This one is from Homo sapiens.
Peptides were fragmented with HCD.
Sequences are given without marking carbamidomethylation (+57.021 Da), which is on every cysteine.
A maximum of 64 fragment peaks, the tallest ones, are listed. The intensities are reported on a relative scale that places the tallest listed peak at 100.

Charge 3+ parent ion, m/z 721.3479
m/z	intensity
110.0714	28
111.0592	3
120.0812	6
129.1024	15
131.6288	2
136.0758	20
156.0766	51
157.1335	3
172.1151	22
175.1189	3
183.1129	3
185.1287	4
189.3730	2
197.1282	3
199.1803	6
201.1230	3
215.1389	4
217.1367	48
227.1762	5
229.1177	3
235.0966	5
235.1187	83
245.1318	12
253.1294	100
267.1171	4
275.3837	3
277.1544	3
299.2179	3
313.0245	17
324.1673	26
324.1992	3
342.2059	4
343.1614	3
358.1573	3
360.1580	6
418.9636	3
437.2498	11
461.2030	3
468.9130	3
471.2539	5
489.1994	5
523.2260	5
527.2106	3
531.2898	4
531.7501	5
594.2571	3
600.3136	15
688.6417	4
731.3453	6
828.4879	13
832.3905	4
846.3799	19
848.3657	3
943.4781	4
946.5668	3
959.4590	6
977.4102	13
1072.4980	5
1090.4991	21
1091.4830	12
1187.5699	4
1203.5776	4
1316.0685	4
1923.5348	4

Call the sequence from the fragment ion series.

The precursor ion (m/z 721.3479, charge 3+) has a neutral mass of 2161.022 Da.

y ions: C-terminus first, starting mass water plus a proton (19.018):
y1 156.0766: +137.0588 = H
y2 253.1294: +97.0528 = P
y3 324.1673: +71.0379 = A
y4 437.2498: +113.0825 = L/I
y5 600.3136: +163.0638 = Y
y6 731.3453: +131.0317 = M
y7 846.3799: +115.0346 = D
y8 959.4590: +113.0791 = L/I
Intact peptide (MH+) less the final y ion: 1202.57 = a gap (residues unknown)

b series from the N-terminal end, starting value H+ (1.007):
b2 245.1318: +244.1245 = possibly F + P, or L/I + M (order not shown)
b3 360.1580: +115.0262 = D
b4 489.1994: +129.0414 = E
b? 977.4102: +488.2108 = a gap (residues unknown)
b? 1090.4991: +113.0889 = L/I
b? 1203.5776: +113.0785 = L/I

Together the steps give <gap 244.1245>DE<gap 488.2108>LLLDMYLAPH, with each open stretch written as its mass. Each L may be isoleucine.

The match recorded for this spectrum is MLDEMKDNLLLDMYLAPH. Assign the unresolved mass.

244.1245 = ML (calculated 244.125)
488.2108 = MKDN (calculated 488.205)
Peptide mass: 2161.026 Da (calculated).

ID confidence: 99%
Identified fragments: 253.1294 (y2) | 235.1187 (y2-H2O) | 156.0766 (y1) | 217.1367 (a2) | 110.0714 (imm H) | 324.1673 (y3) | 1090.4991 (b9) | 136.0758 (imm Y) | 846.3799 (y7) | 600.3136 (y5) | 977.4102 (b8) | 245.1318 (b2) | 437.2498 (y4) | 731.3453 (y6) | 360.1580 (b3) | 959.4590 (y8) | 199.1803 (int. LL-CO) | 471.2539 (int. KDNL) | 227.1762 (int. LL) | 489.1994 (b4) | 185.1287 (int. LA) | 1203.5776 (b10) | 201.1230 (int. LD-CO) | 461.2030 (a4) | 229.1177 (int. LD) | 157.1335 (int. LA-CO) | 343.1614 (int. DNL) | 277.1544 (int. YL)